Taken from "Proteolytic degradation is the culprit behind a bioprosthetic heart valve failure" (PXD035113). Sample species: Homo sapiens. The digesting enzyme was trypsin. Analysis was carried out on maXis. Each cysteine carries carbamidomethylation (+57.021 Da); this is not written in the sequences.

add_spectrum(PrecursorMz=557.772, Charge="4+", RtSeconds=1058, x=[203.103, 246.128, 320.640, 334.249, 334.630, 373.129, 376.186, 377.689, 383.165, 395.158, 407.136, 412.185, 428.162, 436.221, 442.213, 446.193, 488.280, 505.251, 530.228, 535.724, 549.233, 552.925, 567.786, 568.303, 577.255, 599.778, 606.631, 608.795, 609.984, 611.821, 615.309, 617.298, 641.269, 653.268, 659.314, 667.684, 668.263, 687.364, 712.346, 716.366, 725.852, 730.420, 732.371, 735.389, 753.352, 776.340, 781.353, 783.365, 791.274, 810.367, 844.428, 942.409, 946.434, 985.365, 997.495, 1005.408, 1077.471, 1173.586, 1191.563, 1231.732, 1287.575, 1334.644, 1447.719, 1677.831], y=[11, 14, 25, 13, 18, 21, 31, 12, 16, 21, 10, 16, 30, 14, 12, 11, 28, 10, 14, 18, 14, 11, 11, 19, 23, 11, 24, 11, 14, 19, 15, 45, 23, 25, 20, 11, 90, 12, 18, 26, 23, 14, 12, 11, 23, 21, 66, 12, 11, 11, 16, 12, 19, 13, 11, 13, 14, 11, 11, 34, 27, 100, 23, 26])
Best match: CIHPCIITEENMNKNNIK, probability 0.90
Modified residues: only the fixed ones | Chemical formula: C92H154N28O30S3 | Theoretical neutral mass: 2227.0548 Da | Share of listed intensity explained: 37% | Backbone bonds with an ion: 7 of 17 | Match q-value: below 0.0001 | Protein's organism: Homo sapiens | Measured neutral mass: 2227.059 Da
Annotation: a(2) = 246.13, b(5)++ = 334.63, y(4) = 488.28, y(15)+++ = 606.63, y(10)-NH3++ = 608.80, y(10)++ = 617.30, y(11)-NH3++ = 659.31, b(5) = 668.26, y(6) = 730.42, a(6) = 753.35, b(6) = 781.35, y(7)-NH3 = 844.43, y(11) = 1334.64, y(12) = 1447.72